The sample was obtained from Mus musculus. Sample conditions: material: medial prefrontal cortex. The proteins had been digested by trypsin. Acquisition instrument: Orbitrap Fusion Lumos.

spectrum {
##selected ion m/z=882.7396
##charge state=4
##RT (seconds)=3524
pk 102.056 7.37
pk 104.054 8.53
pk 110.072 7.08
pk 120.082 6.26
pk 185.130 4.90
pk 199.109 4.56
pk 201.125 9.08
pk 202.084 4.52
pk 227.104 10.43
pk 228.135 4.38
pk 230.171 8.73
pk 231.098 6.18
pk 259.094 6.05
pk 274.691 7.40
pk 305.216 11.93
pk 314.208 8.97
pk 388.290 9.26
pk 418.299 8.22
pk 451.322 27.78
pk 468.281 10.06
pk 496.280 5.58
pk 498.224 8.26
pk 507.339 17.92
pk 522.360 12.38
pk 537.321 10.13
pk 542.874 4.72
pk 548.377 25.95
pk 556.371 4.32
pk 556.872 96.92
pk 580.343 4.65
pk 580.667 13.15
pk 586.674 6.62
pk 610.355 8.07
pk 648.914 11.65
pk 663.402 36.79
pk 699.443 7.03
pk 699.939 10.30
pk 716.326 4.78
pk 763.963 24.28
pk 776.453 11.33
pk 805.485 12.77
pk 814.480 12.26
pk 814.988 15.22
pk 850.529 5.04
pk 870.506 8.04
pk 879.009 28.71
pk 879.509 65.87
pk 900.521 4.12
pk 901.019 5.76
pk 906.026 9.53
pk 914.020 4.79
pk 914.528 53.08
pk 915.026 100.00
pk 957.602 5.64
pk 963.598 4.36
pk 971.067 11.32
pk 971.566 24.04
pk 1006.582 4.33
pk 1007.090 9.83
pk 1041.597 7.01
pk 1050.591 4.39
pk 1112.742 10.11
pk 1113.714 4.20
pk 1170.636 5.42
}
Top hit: (tmtpro)-IYK(tmtpro)VPSTETEALASNLMGMFEK(tmtpro)R [fairly high, 90%]
PTMs: a TMTpro tag on the N-terminus, a TMTpro tag on K3 and a TMTpro tag on K22
Molecular formula: C139[13C]21H262N32[15N]6O45S2
Matched intensity: 57%
Cleavages seen: 11 of 22
Source protein: Rab GDP dissociation inhibitor alpha (Gdi1, P50396)
Neutral mass: 3526.929 Da
Order not shown by the fragments: Y2-K3, P5-S6, S14-R23
Peak annotations: 915.026 -> b11++ isotope, 556.872 -> b4++, 914.528 -> b11++, 879.009 -> b10++, 763.963 -> b8++, 971.566 -> b12++ isotope, 507.339 -> b3++, 814.988 -> b9++ isotope, 805.485 -> b9-H2O++, 814.480 -> b9++, 305.216 -> tag ion, 648.914 -> b6++, 971.067 -> b12++, 699.939 -> b7++ isotope, 1112.742 -> b4, 1007.090 -> b13++ isotope, 906.026 -> b11-NH3++, 104.054 -> M immonium, 418.299 -> b1, 870.506 -> b10-NH3++, 102.056 -> E immonium, 699.443 -> b7++, 1041.597 -> b14-NH3++, 120.082 -> F immonium, 1006.582 -> b13++